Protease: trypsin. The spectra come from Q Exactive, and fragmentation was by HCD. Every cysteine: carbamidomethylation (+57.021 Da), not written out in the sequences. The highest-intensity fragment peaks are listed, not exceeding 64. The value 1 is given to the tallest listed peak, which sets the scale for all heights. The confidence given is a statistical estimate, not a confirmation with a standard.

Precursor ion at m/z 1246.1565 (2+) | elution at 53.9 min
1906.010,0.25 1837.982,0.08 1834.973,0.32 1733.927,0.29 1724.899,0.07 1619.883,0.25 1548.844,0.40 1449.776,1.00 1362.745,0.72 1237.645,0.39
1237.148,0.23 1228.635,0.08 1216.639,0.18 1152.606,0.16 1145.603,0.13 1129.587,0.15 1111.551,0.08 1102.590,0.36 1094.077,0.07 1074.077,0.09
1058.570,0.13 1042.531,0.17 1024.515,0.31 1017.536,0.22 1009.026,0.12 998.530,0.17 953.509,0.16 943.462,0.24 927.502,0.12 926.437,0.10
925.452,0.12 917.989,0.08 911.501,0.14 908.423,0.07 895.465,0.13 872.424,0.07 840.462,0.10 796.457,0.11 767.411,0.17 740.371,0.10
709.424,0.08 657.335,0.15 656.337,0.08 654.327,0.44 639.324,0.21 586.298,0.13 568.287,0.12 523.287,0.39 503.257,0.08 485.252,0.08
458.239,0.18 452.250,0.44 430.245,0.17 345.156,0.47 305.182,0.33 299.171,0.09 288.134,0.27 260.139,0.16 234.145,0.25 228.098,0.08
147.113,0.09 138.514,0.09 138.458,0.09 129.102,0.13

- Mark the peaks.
  y(1) +K 147.113 | y(2) +S 234.145 | y(3) +A 305.182 | y(4) +F 452.250 | y(5) +A 523.287 | y(6) +M 654.327 | y(7) +I 767.411 | y(8) +Q 895.465 | y(9) +E 1024.515 | y(10) +K 1152.606 | y(12) +PL 1362.745 | y(13) +S 1449.776 | y(14) +V 1548.844 | y(15) +A 1619.883 | y(16) +N 1733.927 | y(17) +T 1834.973 | y(17)++ 917.989 | y(18) +A 1906.010 | y(18)++ 953.509 | y(19)++ +Q 1017.536 | y(20)++ +L 1074.077 | y(21)++ +G 1102.590 | b(2) +TW 288.134 | b(3) +G 345.156 | b(4) +L 458.239 | b(5) +Q 586.298 | b(6) +A 657.335 | b(8) +TN 872.424 | b(9) +A 943.462 | b(10) +V 1042.531 | b(16) 1724.899 | b(17) +I 1837.982 | b(21)++ 1129.587 | y(1)-H2O 129.102 | y(19)-NH3++ 1009.026 | b(5)-H2O 568.287 | b(6)-H2O 639.324 | b(7)-H2O 740.371 | b(9)-H2O 925.452 | b(9)-NH3 926.437 | b(11)-H2O 1111.551 | a(2) 260.139 | a(4) 430.245 | p-H2O++ 1237.148 | p-NH3++ 1237.645 | int GLQ 299.171 | int WGLQ 485.252 | int PLKEQI 709.424

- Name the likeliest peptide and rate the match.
  #1 TWGLQATNAVSPLKEQIMAFASK (99%)